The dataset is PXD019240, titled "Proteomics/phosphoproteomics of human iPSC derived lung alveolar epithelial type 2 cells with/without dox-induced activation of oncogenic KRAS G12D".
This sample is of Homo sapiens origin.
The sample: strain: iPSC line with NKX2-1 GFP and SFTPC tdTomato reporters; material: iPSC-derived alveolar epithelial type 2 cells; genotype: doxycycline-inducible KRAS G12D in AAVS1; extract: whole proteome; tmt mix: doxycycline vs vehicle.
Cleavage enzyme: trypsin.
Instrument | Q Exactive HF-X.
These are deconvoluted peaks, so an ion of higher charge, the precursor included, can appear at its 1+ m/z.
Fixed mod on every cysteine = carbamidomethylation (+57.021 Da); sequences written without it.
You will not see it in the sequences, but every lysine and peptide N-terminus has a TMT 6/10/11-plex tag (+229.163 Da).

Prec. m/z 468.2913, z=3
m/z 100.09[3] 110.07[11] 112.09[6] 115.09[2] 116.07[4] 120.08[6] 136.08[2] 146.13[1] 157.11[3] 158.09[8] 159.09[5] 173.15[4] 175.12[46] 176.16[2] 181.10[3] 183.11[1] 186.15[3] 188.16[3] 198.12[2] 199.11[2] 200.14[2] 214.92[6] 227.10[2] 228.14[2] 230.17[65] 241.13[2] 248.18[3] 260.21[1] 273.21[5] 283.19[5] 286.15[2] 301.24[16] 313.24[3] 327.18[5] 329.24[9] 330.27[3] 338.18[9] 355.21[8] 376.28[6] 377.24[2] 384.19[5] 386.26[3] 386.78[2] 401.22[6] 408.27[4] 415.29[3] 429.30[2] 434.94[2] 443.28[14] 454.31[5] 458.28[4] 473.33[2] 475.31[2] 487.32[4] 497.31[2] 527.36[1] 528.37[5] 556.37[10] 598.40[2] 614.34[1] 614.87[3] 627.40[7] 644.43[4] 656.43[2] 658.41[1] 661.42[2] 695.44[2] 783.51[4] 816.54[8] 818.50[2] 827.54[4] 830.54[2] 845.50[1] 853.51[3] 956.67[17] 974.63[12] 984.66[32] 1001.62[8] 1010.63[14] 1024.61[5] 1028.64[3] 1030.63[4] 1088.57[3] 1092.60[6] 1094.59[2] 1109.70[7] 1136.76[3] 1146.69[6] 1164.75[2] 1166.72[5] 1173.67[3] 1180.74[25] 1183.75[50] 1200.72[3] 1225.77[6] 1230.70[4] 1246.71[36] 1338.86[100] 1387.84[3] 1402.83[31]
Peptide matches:
1. VNLAKPM[+15.9949]R (almost certain, 99%)
Calculated mass: 1401.8532 Da
Error: -0.8 ppm
Share of listed intensity explained: 34%
Backbone bonds with an ion: 6 of 7
From protein: Peptidyl-prolyl cis-trans isomerase E (PPIE, Q9UNP9)
Species: Homo sapiens
Observed mass: 1401.852 Da
Labelled peaks:
230.17 intact tag
175.12 y1
984.66 b5
956.67 a5
301.24 a1
1010.63 y7-CH4SO
443.28 b2
556.37 b3
329.24 b1
355.21 y3-CH4SO
158.09 y1-NH3
627.40 b4
112.09 imm. R-NH3
528.37 a3
783.51 y5-CH4SO
415.29 a2
157.11 y1-H2O
1164.75 b7-CH4SO